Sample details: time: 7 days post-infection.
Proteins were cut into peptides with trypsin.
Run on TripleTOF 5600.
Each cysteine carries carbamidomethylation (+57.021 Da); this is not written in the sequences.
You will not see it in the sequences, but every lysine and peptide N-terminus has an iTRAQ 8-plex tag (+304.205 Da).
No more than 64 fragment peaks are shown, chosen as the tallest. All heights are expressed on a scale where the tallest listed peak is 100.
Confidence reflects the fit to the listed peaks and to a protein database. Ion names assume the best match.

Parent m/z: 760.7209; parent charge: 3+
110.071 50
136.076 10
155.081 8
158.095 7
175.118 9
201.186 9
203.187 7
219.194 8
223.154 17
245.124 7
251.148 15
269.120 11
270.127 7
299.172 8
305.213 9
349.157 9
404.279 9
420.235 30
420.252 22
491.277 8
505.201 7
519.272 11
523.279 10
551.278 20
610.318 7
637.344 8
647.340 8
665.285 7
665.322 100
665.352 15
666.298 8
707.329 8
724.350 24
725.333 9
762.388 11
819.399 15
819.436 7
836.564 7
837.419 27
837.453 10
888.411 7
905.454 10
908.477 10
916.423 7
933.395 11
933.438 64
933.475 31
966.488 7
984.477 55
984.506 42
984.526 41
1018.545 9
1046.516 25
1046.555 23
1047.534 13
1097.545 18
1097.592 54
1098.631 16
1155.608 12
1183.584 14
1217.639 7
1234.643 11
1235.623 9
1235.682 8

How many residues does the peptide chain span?
The peptide has 17 residues.

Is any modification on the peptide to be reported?
No.

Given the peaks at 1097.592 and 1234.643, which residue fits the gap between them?
The step is 137.051; histidine (H) has residue mass 137.059 and matches it.

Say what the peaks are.
665.322 is b3+, 933.438 is b6+, 984.477 is y8+, 1097.592 is y9+, 110.071 is imm. H, 420.235 is b1+, 837.419 is y7+, 1046.516 is b7+, 724.350 is y6+, 551.278 is b2+, 223.154 is LH-CO internal, 251.148 is LH internal, 665.352 is y11-H2O++, 819.399 is b5+, 1183.584 is b8+, 1234.643 is y10+, 762.388 is b4+, 136.076 is imm. Y, 523.279 is a2+, 175.118 is y1+, 305.213 is whole tag, 155.081 is PG internal, 299.172 is INA internal, 270.127 is y4++, 916.423 is b6-NH3+, 158.095 is y1-NH3+, 245.124 is y2-NH3+, 966.488 is y8-H2O+

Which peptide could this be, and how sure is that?
1) DMNPGNLHLFINAYNSR 99%